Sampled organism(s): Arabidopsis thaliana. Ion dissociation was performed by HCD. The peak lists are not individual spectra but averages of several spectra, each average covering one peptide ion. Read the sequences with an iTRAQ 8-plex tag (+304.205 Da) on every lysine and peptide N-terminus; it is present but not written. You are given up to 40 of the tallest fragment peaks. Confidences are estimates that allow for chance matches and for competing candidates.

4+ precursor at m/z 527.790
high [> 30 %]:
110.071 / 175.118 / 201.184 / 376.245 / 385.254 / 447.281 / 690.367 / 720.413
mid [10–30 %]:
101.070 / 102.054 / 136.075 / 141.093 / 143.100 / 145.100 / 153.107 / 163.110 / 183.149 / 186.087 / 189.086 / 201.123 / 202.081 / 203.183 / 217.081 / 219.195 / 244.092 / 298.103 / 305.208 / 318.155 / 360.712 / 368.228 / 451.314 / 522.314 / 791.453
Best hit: AAQDIANSELAPTHPIR
Conf.: very high, 99%
Formula: C84[13C]7H150N27[15N]O29; Theoretical neutral mass: 2107.1329 Da; Source protein: 14-3-3-like protein GF14 chi (GRF1, P42643); Taxon: Arabidopsis thaliana; Order not shown by the fragments: Q3-D4, I5-L10, P12-T13, P15-I16
Fragment matches: 101.07 is immonium Q; 102.05 is immonium E; 110.07 is immonium H; 175.12 is y1; 186.09 is internal-AN; 189.09 is internal-SE-CO; 202.08 is internal-NS; 217.08 is internal-SE; 244.09 is internal-QD; 305.21 is tag ion; 360.71 is y6++; 368.23 is y3-NH3; 376.25 is b1; 385.25 is y3; 447.28 is b2; 522.31 is y4; 690.37 is b4; 720.41 is y6; 791.45 is y7